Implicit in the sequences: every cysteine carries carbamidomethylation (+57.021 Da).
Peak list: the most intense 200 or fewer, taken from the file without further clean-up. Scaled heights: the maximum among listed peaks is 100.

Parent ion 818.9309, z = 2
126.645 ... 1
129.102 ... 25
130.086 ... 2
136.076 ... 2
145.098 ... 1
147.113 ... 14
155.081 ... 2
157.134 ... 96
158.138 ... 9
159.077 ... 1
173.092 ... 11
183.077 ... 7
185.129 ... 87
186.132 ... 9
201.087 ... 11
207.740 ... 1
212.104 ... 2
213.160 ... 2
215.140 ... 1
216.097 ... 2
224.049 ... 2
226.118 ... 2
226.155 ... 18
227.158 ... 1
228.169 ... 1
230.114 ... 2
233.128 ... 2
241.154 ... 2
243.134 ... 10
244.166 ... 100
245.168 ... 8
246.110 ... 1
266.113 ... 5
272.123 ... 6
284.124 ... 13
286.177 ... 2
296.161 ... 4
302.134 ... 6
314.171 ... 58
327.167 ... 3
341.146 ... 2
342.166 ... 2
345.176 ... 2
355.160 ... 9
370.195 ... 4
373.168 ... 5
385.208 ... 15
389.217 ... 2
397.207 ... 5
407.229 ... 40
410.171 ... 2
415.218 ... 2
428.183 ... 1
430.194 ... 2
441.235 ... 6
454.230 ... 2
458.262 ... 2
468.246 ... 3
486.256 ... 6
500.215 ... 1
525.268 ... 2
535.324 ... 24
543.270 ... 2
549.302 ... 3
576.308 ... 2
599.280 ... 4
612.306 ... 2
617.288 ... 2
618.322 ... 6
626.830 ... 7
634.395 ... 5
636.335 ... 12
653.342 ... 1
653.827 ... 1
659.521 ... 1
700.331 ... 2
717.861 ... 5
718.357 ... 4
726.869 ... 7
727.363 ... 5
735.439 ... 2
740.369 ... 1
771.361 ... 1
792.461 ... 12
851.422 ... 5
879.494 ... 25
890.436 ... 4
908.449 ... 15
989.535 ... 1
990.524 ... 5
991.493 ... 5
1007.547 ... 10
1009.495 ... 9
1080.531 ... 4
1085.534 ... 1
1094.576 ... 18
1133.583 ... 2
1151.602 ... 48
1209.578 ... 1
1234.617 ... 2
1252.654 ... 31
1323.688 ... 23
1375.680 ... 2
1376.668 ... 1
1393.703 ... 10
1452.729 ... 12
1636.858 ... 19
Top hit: ALEATGSQSGTVKYPK
Match probability: 0.99
Runners-up: none
Mods: none
Formula: C71H117N19O25
Calculated mass: 1635.8468 Da
Error: +0.3 ppm
Bond coverage: 14 of 15
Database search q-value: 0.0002
Organism: Verticillium dahliae
Precursor neutral mass: 1635.847 Da
Residues the ladder does not order: A1-L2
Ions assigned: 129.102 -> y1-H2O, 130.086 -> y1-NH3, 136.076 -> immonium Y, 145.098 -> AT-CO internal, 147.113 -> y1, 155.081 -> AT-H2O internal, 157.134 -> a2, 158.138 -> a2 M+1, 159.077 -> TG internal, 173.092 -> AT internal, 183.077 -> EA-H2O internal, 185.129 -> b2, 186.132 -> b2 M+1, 201.087 -> EA internal, 212.104 -> ATG-H2O internal, 215.140 -> LE-CO internal, 216.097 -> SQ internal, 226.155 -> y2-H2O, 227.158 -> y2-H2O M+1, 228.169 -> VK internal, 230.114 -> ATG internal, 243.134 -> LE internal, 244.166 -> y2, 245.168 -> y2 M+1, 246.110 -> TGS internal, 284.124 -> EAT-H2O internal, 286.177 -> a3, 296.161 -> b3-H2O, 302.134 -> EAT internal, 314.171 -> b3, 345.176 -> SGTV internal, 385.208 -> b4, 389.217 -> y3-H2O, 407.229 -> y3, 415.218 -> LEAT internal, 458.262 -> a5, 468.246 -> b5-H2O, 486.256 -> b5, 525.268 -> b6-H2O, 535.324 -> y4, 576.308 -> y11++, 618.322 -> y12-NH3++, 626.830 -> y12++, 634.395 -> y5, 653.342 -> y13-H2O++, 717.861 -> y14-H2O++, 718.357 -> y14-H2O++ M+1, 726.869 -> y14++, 735.439 -> y6, 792.461 -> y7, 879.494 -> y8, 989.535 -> y9-H2O, 990.524 -> y9-NH3, 1007.547 -> y9, 1094.576 -> y10, 1151.602 -> y11, 1252.654 -> y12, 1323.688 -> y13, 1375.680 -> b14-H2O, 1393.703 -> b14, 1452.729 -> y14, 1636.858 -> prec

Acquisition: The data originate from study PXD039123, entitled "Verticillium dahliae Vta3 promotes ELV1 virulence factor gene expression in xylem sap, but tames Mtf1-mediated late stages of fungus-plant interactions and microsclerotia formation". organism=Verticillium dahliae JR2. Recorded for this sample: strain: JR2; material: mycelium; medium: potato dextrose medium; time: 5 days growth; extract: GFP-Trap pull-down eluate. The protease used was trypsin. Acquired on Q Exactive HF. Fragment m/z values are singly charged equivalents where a charge could be assigned, and as recorded otherwise.